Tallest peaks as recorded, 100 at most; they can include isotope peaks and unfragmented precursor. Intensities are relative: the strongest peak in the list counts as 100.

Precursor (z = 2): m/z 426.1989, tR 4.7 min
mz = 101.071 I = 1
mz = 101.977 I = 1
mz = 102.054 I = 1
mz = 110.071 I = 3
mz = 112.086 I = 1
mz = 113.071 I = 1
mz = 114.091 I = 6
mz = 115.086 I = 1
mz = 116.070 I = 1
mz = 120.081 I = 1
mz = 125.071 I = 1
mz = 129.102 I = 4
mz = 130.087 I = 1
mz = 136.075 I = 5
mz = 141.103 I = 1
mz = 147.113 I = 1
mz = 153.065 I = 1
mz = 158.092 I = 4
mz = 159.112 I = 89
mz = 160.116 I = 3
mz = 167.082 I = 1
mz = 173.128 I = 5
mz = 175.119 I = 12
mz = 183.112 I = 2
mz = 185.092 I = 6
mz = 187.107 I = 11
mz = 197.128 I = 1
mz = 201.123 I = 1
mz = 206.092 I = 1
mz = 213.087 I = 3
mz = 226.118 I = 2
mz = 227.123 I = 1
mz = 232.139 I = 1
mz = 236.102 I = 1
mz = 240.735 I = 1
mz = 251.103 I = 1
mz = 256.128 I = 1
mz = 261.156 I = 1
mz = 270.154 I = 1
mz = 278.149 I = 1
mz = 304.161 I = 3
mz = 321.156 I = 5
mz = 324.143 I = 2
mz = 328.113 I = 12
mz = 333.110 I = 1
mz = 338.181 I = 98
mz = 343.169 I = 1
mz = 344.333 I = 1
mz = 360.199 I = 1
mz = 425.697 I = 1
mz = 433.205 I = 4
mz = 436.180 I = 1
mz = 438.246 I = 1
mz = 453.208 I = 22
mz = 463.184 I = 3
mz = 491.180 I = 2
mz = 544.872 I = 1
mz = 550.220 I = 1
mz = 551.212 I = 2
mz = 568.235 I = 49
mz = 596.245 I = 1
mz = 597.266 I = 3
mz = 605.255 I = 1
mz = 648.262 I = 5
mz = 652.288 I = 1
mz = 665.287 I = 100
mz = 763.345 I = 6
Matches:
#1 SVPDDYR | very strong, 99%
Molecular formula: C36H54N10O14; Theoretical neutral mass: 850.3821 Da; Error: +1.3 ppm; Share of listed intensity explained: 86%; Cleavages seen: 5 of 6; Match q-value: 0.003
Fragment ions: 175.119 y1, 338.181 y2, 453.208 y3, 568.235 y4, 665.287 y5, 187.107 b2, 158.092 y1-NH3, 321.156 y2-NH3, 436.180 y3-NH3, 550.220 y4-H2O, 551.212 y4-NH3, 648.262 y5-NH3, 324.143 y5-H2O^2+, 159.112 a2, 185.092 int PD-CO, 197.128 int VP, 213.087 int PD, 328.113 int PDD, 491.180 int PDDY, 112.086 immonium R-NH3, 136.075 immonium Y, 160.116 a2 isotope

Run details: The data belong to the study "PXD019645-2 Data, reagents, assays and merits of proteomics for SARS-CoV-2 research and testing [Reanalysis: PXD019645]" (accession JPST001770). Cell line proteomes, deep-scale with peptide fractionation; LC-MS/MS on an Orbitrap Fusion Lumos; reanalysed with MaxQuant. Peptides were generated by digestion with trypsin. The mass spectrometer used for acquisition was Orbitrap Fusion Lumos.